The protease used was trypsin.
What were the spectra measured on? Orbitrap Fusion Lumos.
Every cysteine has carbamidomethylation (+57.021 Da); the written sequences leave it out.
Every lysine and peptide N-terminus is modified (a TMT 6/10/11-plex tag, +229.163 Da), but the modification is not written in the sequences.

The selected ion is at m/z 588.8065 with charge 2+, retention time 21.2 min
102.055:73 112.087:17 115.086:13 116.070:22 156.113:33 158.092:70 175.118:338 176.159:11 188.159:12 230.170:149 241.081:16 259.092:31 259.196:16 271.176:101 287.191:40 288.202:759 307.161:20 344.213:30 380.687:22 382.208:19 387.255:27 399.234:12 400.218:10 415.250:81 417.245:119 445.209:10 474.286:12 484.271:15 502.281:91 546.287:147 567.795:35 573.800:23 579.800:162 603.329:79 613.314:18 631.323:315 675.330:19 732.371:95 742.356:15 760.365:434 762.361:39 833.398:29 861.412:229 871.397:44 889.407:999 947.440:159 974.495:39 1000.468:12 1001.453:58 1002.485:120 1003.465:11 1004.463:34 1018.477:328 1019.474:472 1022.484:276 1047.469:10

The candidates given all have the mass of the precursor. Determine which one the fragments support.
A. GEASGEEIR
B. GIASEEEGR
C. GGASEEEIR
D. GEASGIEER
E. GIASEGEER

Option: C; peptide: GGASEEEIR.

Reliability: 99%
Matched peaks:
175.118	y1
288.202	y2
417.245	y3
546.287	y4
675.330	y5
762.361	y6
833.398	y7
287.191	b1
344.213	b2
415.250	b3
502.281	b4
631.323	b5
760.365	b6
889.407	b7
1002.485	b8
158.092	y1-NH3
271.176	y2-NH3
399.234	y3-H2O
400.218	y3-NH3
484.271	b4-H2O
613.314	b5-H2O
742.356	b6-H2O
871.397	b7-H2O
259.196	a1
387.255	a3
474.286	a4
603.329	a5
732.371	a6
861.412	a7
974.495	a8
579.800	parent-H2O(2+)
241.081	int. EE-H2O
259.092	int. EE
102.055	immonium E
112.087	immonium R-NH3
230.170	whole tag